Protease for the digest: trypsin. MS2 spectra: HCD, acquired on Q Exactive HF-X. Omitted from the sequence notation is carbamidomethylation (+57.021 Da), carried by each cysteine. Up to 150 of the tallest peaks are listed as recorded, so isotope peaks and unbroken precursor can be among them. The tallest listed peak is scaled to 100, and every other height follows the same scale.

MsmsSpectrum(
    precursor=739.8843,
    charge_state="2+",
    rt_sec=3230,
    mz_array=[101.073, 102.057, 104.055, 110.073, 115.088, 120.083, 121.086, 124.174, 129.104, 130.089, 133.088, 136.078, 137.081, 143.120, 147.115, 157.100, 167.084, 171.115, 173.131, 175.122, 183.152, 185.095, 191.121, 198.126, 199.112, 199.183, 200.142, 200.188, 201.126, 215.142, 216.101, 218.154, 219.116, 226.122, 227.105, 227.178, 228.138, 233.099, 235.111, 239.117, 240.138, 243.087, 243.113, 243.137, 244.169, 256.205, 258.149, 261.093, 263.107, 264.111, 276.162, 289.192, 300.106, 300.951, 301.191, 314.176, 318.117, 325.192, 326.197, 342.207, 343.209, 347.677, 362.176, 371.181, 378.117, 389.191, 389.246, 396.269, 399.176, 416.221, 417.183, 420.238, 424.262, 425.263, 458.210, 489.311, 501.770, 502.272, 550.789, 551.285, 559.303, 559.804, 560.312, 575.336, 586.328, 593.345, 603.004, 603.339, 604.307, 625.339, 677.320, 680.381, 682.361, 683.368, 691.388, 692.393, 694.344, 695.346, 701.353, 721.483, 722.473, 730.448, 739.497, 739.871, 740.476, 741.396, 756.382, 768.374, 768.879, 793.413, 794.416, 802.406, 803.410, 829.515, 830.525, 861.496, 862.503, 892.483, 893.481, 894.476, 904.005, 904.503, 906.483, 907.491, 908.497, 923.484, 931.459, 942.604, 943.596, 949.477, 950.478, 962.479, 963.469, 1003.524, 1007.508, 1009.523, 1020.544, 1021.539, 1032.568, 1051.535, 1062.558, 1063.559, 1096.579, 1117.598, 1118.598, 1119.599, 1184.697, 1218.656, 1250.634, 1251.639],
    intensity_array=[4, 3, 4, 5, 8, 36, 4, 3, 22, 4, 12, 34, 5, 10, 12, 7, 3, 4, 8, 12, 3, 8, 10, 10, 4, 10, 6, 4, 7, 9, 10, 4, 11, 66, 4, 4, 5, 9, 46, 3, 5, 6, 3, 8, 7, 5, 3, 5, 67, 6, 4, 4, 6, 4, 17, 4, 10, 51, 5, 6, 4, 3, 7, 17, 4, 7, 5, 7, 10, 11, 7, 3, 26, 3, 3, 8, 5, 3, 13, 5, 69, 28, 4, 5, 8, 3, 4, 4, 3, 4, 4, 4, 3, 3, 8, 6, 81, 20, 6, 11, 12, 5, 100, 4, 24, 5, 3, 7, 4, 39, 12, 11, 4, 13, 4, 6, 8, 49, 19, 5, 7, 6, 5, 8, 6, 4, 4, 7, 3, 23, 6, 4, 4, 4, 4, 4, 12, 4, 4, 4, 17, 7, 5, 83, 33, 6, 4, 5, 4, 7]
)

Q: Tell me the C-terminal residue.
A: The residue is arginine (R).

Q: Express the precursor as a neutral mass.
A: It comes to 1477.754 Da, via (m/z − 1.00728) × 2.

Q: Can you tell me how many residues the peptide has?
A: It has 12 residues.

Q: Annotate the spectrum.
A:
Q immonium 101.073
F immonium 120.083
F immonium 13C 121.086
Y immonium 136.078
Y immonium 13C 137.081
y(1) 175.122
internal PQ-CO 198.126
internal QV-CO 200.142
internal PQ 226.122
internal QV 228.138
a(2) 235.111
b(2) 263.107
b(2) 13C 264.111
internal VPQ 325.192
internal VPQ 13C 326.197
b(3) 362.176
internal VPQV 424.262
internal VPQV 13C 425.263
y(9)-NH3²⁺ 550.789
y(9)²⁺ 559.303
y(9)²⁺ 13C 559.804
y(5)-NH3 677.320
y(5) 694.344
y(5) 13C 695.346
y(6) 793.413
y(6) 13C 794.416
y(7) 892.483
y(7) 13C 893.481
y(7) 13C2 894.476
y(8)-NH3 1003.524
y(8) 1020.544
y(8) 13C 1021.539
y(9) 1117.598
y(9) 13C 1118.598
y(9) 13C2 1119.599

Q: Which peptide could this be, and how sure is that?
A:
  DFVPQVVPCVYR [0.99]

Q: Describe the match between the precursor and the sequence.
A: m/z (calc) = 739.8767; error = +10.3 ppm.

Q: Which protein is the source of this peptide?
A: N-acetylmannosamine kinase (CKN69_04200, A0A2R7ZUH3, Carnobacterium divergens), residues 260 to 271; number of other genes with the same peptide: 1.

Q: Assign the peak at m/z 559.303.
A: Ion y(9)²⁺ is the peak at m/z 559.303: the last 9 residues (PQVVPCVYR), charge 2+.